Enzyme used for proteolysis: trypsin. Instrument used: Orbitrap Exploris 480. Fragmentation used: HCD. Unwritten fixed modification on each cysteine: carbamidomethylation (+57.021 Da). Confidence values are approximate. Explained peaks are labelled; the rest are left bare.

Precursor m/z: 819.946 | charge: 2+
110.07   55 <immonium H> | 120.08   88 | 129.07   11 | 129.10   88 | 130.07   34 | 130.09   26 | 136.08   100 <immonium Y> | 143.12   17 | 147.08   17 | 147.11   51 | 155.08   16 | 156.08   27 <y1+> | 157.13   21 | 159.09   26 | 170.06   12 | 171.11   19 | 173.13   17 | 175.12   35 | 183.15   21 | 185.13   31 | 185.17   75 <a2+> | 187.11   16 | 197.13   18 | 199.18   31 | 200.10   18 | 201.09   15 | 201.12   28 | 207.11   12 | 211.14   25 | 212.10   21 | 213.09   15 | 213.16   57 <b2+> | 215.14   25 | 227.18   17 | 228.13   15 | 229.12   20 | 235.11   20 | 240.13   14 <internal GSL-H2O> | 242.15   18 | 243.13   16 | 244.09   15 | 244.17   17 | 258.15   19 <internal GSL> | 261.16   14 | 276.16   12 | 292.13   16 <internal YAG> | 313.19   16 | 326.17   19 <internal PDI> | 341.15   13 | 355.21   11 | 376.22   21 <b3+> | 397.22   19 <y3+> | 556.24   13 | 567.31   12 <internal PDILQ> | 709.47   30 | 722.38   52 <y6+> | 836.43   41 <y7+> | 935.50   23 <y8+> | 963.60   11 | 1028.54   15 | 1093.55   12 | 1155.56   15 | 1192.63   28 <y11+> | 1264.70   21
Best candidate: VIYAGSLVNPDILQH
Reliability: very strong
Molecular formula: C75H119N19O22
Matched intensity: 35%
Bond coverage: 8 of 14
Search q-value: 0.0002
Precursor neutral mass: 1637.877 Da
Termini: one end was not made by the enzyme
Residues the ladder does not order: V1-I2, G5-L7, P10-I12, L13-Q14